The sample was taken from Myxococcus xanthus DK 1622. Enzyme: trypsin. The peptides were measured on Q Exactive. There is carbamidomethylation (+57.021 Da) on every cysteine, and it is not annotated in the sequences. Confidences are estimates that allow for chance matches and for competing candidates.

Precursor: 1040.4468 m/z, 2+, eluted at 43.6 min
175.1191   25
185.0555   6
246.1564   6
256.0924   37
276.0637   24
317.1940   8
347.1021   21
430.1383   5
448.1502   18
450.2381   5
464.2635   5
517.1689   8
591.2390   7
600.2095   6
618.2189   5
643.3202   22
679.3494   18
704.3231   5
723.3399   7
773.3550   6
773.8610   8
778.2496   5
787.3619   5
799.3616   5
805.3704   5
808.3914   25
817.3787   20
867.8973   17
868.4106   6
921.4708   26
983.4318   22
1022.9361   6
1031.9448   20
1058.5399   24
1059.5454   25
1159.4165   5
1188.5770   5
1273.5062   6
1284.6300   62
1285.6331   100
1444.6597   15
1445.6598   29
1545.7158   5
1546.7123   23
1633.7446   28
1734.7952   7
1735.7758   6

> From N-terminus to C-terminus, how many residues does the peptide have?
18 amino acid residues.

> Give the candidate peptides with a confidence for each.
1) DCATSTCPEHLESQFAAR	99%

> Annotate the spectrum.
mz,ion
175.1191,y1
246.1564,y2
276.0637,b2
317.1940,y3
347.1021,b3
430.1383,b4-H2O
448.1502,b4
464.2635,y4
517.1689,b5-H2O
618.2189,b6-H2O
679.3494,y6
773.3550,y13 2+
773.8610,y13 2+ 13C
778.2496,b7-H2O
808.3914,y7
921.4708,y8
1031.9448,p-NH3 2+
1058.5399,y9
1059.5454,y9 13C
1159.4165,b10
1284.6300,y11
1444.6597,y12
1545.7158,y13

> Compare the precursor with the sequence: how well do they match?
Theoretical m/z = 1040.4466, thus error = +0.2 ppm.

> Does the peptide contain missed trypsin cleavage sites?
None were missed.